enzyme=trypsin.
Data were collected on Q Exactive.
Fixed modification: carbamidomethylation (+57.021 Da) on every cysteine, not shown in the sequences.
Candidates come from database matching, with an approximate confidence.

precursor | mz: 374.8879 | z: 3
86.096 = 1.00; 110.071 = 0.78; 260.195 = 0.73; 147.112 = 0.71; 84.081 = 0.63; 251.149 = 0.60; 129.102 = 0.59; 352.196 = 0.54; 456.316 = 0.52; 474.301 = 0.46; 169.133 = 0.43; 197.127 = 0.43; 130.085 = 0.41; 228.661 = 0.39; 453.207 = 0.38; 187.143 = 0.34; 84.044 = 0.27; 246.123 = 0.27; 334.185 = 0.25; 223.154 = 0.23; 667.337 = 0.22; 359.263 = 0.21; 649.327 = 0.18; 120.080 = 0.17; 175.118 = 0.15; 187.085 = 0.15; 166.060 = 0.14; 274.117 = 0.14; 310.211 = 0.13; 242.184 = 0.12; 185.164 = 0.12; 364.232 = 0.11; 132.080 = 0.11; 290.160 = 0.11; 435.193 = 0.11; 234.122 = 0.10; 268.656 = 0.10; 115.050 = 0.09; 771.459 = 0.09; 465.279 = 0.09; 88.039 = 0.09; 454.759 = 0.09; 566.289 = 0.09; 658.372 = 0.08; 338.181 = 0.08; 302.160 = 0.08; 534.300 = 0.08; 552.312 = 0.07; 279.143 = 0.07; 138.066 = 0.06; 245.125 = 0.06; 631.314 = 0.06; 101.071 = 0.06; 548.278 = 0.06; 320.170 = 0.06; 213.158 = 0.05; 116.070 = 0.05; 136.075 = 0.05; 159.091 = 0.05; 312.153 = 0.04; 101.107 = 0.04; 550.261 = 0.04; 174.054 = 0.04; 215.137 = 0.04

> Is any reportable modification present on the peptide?
No, nothing to report.

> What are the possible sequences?
TIHLSDPVLK (very strong, 99%)

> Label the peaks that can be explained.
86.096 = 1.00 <L/I immonium>; 110.071 = 0.78 <H immonium>; 260.195 = 0.73 <y2+>; 147.112 = 0.71 <y1+>; 84.081 = 0.63 <K-NH3 immonium>; 251.149 = 0.60 <internal IH>; 129.102 = 0.59 <y1-H2O+>; 352.196 = 0.54 <b3+>; 456.316 = 0.52 <y4+>; 474.301 = 0.46 <unknown>; 169.133 = 0.43 <unknown>; 197.127 = 0.43 <b2-H2O+>; 130.085 = 0.41 <y1-NH3+>; 228.661 = 0.39 <y4++>; 453.207 = 0.38 <internal HLSD>; 187.143 = 0.34 <a2+>; 84.044 = 0.27 <unknown>; 246.123 = 0.27 <unknown>; 334.185 = 0.25 <b3-H2O+>; 223.154 = 0.23 <internal IH-CO>; 667.337 = 0.22 <b6+>; 359.263 = 0.21 <y3+>; 649.327 = 0.18 <b6-H2O+>; 120.080 = 0.17 <unknown>; 175.118 = 0.15 <unknown>; 187.085 = 0.15 <unknown>; 166.060 = 0.14 <unknown>; 274.117 = 0.14 <unknown>; 310.211 = 0.13 <internal PVL>; 242.184 = 0.12 <y2-H2O+>; 185.164 = 0.12 <internal VL-CO>; 364.232 = 0.11 <internal IHL>; 132.080 = 0.11 <unknown>; 290.160 = 0.11 <unknown>; 435.193 = 0.11 <unknown>; 234.122 = 0.10 <unknown>; 268.656 = 0.10 <unknown>; 115.050 = 0.09 <unknown>; 771.459 = 0.09 <y7+>; 465.279 = 0.09 <b4+>; 88.039 = 0.09 <D immonium>; 454.759 = 0.09 <y8++>; 566.289 = 0.09 <unknown>; 658.372 = 0.08 <y6+>; 338.181 = 0.08 <internal HLS>; 302.160 = 0.08 <unknown>; 534.300 = 0.08 <b5-H2O+>; 552.312 = 0.07 <b5+>; 279.143 = 0.07 <unknown>; 138.066 = 0.06 <unknown>; 245.125 = 0.06 <unknown>; 631.314 = 0.06 <unknown>; 101.071 = 0.06 <unknown>; 548.278 = 0.06 <unknown>; 320.170 = 0.06 <internal HLS-H2O>; 213.158 = 0.05 <internal VL>; 116.070 = 0.05 <unknown>; 136.075 = 0.05 <unknown>; 159.091 = 0.05 <unknown>; 312.153 = 0.04 <internal DPV>; 101.107 = 0.04 <K immonium>; 550.261 = 0.04 <unknown>; 174.054 = 0.04 <unknown>; 215.137 = 0.04 <b2+>

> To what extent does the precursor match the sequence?
The mass error is -2.3 ppm, as the calculated m/z is 374.8888.